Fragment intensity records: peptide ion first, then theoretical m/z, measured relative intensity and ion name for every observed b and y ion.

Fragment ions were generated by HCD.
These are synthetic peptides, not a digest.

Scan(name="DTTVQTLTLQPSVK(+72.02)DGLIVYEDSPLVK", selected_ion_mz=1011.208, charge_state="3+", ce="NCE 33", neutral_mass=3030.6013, peak_mz=np.array([147.113, 217.082, 456.318, 543.350, 658.377, 787.420, 860.436, 950.483, 1049.551, 1162.635, 1332.741, 1647.884]), abundance=np.array([43, 17, 81, 31, 33, 29, 20, 94, 100, 57, 29, 26]), assignment=["y1", "b2", "y4", "y5", "y6", "y7", "b8", "y8", "y9", "y10", "y12", "y14"])

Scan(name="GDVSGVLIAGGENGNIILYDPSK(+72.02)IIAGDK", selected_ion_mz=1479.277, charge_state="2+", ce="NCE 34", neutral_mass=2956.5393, peak_mz=np.array([262.140, 319.161, 390.198, 503.282, 616.366, 628.330, 1000.567, 1278.658, 1504.826]), abundance=np.array([13, 16, 27, 34, 17, 22, 100, 13, 12]), assignment=["y2", "y3", "y4", "y5", "y6", "b7", "y9", "y11", "y13"])

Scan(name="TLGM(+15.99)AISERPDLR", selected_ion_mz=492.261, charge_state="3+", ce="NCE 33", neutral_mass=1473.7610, peak_mz=np.array([175.119, 215.139, 272.160, 288.203, 328.696, 393.217, 403.230, 436.733, 493.275, 500.283, 528.793, 602.311, 630.822, 656.384, 687.364]), abundance=np.array([20, 12, 3, 100, 3, 1, 1, 4, 3, 7, 11, 4, 35, 1, 4]), assignment=["y1", "b2", "b3", "y2", "y5++", "y6++", "y3", "y7++", "y8++", "y4", "y9++", "y10++", "y11++", "y5", "y12++"])

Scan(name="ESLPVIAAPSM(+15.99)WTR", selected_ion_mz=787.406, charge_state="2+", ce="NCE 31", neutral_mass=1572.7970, peak_mz=np.array([175.119, 217.082, 276.167, 330.166, 427.219, 432.705, 462.246, 526.287, 574.300, 622.826, 639.371, 696.313, 710.408, 781.445, 793.366, 864.403, 935.440, 1048.524, 1147.593, 1244.646, 1298.645]), abundance=np.array([48, 24, 10, 11, 15, 10, 3, 20, 2, 17, 5, 3, 1, 3, 100, 58, 79, 59, 12, 33, 2]), assignment=["y1", "b2", "y2", "b3", "b4", "y7++", "y3", "b5", "y10++", "y11++", "b6", "y5", "b7", "b8", "y6", "y7", "y8", "y9", "y10", "y11", "b12"])

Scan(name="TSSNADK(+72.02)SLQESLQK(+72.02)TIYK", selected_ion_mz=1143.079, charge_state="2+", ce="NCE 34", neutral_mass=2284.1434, peak_mz=np.array([147.113, 310.176, 423.260, 524.308, 965.567, 1181.641, 1309.700, 1509.816]), abundance=np.array([83, 100, 40, 63, 37, 42, 40, 61]), assignment=["y1", "y2", "y3", "y4", "y7", "y9", "y10", "y12"])

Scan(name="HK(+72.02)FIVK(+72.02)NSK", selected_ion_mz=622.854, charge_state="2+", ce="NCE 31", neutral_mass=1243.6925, peak_mz=np.array([147.113, 234.145, 324.190, 338.182, 348.188, 449.263, 485.251, 548.304, 549.801, 554.324, 598.335, 647.372, 697.403, 760.456, 897.519, 907.525, 1011.562, 1098.594, 1107.641]), abundance=np.array([40, 39, 2, 100, 42, 2, 14, 34, 5, 4, 46, 33, 29, 30, 20, 94, 7, 3, 53]), assignment=["y1", "y2", "y5++", "b2", "y3", "b6++", "b3", "y4", "b8++", "y8++", "b4", "y5", "b5", "y6", "b6", "y7", "b7", "b8", "y8"])

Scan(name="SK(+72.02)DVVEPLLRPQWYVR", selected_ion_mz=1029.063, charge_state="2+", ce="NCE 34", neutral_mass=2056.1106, peak_mz=np.array([175.119, 274.187, 288.155, 403.182, 437.251, 502.251, 559.317, 601.319, 623.330, 664.385, 728.907, 730.362, 778.441, 827.975, 848.441, 885.489, 1209.684, 1327.763, 1456.806, 1555.874, 1783.938, 1883.006]), abundance=np.array([58, 6, 29, 74, 5, 23, 4, 7, 4, 100, 7, 3, 6, 91, 38, 7, 11, 6, 4, 2, 4, 6]), assignment=["y1", "y2", "b2", "b3", "y3", "b4", "y8++", "b5", "y4", "y10++", "y11++", "b6", "y12++", "y13++", "y6", "y14++", "b10", "y10", "y11", "y12", "b14", "b15"])

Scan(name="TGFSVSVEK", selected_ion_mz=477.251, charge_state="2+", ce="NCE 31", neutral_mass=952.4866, peak_mz=np.array([147.113, 159.076, 276.155, 281.166, 306.145, 375.224, 398.216, 426.727, 462.256, 492.245, 561.324, 648.356, 678.346, 795.425, 852.446]), abundance=np.array([42, 73, 34, 5, 16, 17, 3, 1, 42, 1, 39, 100, 1, 49, 33]), assignment=["y1", "b2", "y2", "y5++", "b3", "y3", "y7++", "y8++", "y4", "b5", "y5", "y6", "b7", "y7", "y8"])